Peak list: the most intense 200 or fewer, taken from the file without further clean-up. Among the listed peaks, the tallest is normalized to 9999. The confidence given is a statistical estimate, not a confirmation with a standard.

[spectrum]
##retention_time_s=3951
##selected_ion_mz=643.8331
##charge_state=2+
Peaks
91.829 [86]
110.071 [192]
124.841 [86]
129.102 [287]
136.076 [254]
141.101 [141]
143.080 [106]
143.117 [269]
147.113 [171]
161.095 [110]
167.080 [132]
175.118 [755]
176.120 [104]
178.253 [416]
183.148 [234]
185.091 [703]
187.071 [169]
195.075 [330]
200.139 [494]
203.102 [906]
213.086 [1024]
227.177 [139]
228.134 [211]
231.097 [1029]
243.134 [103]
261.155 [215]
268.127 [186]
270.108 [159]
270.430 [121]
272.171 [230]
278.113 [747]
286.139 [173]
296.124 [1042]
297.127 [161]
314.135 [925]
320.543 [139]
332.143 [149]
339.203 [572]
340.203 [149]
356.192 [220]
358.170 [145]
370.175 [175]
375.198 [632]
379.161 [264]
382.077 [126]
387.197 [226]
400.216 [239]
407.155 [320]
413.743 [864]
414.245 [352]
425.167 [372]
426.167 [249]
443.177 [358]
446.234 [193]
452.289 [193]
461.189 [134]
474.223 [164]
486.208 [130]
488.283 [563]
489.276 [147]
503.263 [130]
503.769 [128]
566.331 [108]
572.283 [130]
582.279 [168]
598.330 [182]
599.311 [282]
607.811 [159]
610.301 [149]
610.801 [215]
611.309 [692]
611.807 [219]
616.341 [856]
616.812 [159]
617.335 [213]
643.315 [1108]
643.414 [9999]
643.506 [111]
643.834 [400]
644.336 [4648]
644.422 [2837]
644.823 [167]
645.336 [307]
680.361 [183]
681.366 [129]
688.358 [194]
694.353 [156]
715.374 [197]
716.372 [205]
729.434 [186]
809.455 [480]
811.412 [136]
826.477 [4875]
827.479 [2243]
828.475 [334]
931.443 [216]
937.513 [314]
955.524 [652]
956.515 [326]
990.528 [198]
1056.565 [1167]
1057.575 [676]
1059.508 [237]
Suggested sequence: [+42.0106]-STTEPIQLNNK - 85% / none of these - 15%
Formula: C54H91N15O21; Monoisotopic mass: 1285.6514 Da; Share of listed intensity explained: 39%; Bond coverage: 8 of 10; Precursor neutral mass: 1285.652 Da; Residues the ladder does not order: S1-T2, P5-I6
Peak annotations: [(129.10, "y1-H2O"), (147.11, "y1"), (200.14, "LN-CO internal"), (203.10, "a2"), (213.09, "b2-H2O"), (228.13, "LN internal"), (231.10, "b2"), (261.16, "y2"), (314.14, "b3-H2O"), (332.14, "b3"), (339.20, "PIQ internal"), (340.20, "PIQ internal 13C"), (356.19, "QLN internal"), (358.17, "y3-NH3"), (375.20, "y3"), (413.74, "y7++"), (414.25, "y7++ 13C"), (443.18, "b4-H2O"), (452.29, "PIQL internal"), (461.19, "b4"), (488.28, "y4"), (566.33, "PIQLN internal"), (599.31, "y5-NH3"), (616.34, "y5"), (643.83, "p++"), (809.46, "y7-NH3"), (826.48, "y7"), (827.48, "y7 13C"), (828.48, "y7 13C2"), (937.51, "y8-H2O"), (955.52, "y8"), (1056.57, "y9"), (1057.58, "y9 13C")]

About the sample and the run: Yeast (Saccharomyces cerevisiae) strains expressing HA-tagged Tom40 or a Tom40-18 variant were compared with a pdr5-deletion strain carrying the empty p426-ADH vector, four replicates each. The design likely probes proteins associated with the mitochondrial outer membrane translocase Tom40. Experimental condition: organism: Saccharomyces cerevisiae. The enzyme used for digestion was trypsin. The method of fragmentation was HCD.